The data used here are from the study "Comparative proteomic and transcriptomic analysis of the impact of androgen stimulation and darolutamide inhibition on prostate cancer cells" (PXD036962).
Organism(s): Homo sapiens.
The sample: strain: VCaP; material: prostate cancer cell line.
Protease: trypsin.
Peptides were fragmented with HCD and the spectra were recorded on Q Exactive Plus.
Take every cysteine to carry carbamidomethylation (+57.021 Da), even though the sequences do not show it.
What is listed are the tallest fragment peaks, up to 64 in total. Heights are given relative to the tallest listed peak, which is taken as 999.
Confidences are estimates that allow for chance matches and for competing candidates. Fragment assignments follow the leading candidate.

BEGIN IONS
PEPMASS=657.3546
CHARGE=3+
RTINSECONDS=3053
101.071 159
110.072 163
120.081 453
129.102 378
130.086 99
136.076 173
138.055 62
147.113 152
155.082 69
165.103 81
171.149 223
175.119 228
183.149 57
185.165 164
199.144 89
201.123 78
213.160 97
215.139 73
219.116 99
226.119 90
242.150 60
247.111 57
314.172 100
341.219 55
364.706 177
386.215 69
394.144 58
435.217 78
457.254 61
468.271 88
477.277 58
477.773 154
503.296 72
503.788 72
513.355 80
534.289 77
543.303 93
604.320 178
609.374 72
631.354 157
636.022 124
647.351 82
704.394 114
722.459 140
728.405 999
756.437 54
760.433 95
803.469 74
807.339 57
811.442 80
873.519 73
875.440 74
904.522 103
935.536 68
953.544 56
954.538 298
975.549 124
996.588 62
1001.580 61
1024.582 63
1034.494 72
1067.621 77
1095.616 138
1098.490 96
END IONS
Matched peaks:
175.119: y1 +R
503.296: y4 +SLQ
631.354: y6 +GA
728.405: y7 +P
364.706: y7^2
875.440: y8 +M[+15.9949]
609.374: b5
722.459: b6 +L
953.544: b9 +SGS
477.277: b9^2
1024.582: b10 +A
1095.616: b11 +A
811.442: y8-64
935.536: b9-18
468.271: b9-18^2
503.788: b10-18^2
996.588: a10
1067.621: a11
636.022: precursor-64^3
226.119: PGA internal
101.071: immonium Q
Call: LREPLLSGSAAM[+15.9949]PGASLQR
Confidence: 99%
Precursor mass error: +0.2 ppm | Bonds covered: 9 of 18 | Organism: Homo sapiens | Residues the ladder does not order: L1-L5, S7-S9, G14-A15, S16-Q18
Another precursor seems to contribute: SPQQLLLQGSSR, 2+, precursor 657.36. Ions: y6 647.351, y7 760.433, y8 873.519, y9 1001.580